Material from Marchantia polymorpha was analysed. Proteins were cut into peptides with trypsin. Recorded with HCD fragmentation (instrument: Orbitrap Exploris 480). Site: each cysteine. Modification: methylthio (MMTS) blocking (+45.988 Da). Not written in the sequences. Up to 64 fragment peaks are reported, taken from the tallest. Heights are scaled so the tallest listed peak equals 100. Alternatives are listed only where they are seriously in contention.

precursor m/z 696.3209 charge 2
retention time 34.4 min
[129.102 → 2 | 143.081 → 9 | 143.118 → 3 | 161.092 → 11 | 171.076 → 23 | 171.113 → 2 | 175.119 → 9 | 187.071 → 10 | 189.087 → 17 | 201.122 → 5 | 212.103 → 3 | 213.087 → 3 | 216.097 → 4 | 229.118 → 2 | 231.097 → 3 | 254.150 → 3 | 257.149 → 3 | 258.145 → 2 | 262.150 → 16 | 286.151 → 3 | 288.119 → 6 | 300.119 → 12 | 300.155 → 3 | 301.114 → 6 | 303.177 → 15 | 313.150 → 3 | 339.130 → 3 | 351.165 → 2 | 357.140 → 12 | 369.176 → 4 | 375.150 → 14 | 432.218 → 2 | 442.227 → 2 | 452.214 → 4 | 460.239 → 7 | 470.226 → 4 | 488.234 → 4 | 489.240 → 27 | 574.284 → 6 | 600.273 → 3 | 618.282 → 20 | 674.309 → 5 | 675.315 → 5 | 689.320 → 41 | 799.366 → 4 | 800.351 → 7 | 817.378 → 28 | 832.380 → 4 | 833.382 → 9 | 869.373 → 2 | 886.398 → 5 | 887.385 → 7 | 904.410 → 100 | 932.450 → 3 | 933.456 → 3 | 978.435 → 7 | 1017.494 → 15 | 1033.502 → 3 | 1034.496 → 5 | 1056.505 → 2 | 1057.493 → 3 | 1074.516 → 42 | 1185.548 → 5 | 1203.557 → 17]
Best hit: STEGLSQAEGEQR, 0.99
Formula: C54H90N18O25
Share of listed intensity explained: 81%
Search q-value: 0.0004
Precursor neutral mass: 1390.627 Da
Ions assigned: y1 = 175.12, y2 = 303.18, y3 = 432.22, y4 = 489.24, y5 = 618.28, y6 = 689.32, y7 = 817.38, y8 = 904.41, y9 = 1017.49, y10 = 1074.52, y11 = 1203.56, b2 = 189.09, b4 = 375.15, b5 = 488.23, y2-NH3 = 286.15, y5-H2O = 600.27, y7-H2O = 799.37, y7-NH3 = 800.35, y8-H2O = 886.40, y8-NH3 = 887.39, y10-H2O = 1056.51, y10-NH3 = 1057.49, y11-H2O = 1185.55, b2-H2O = 171.08, b3-H2O = 300.12, b4-H2O = 357.14, b5-H2O = 470.23, a2 = 161.09, a5 = 460.24, internal GL-CO = 143.12, internal GL = 171.11, internal EG = 187.07, internal LS = 201.12, internal TE-H2O = 213.09, internal SQ = 216.10, internal TE = 231.10, internal GLS = 258.15, internal TEG = 288.12, internal EGL = 300.16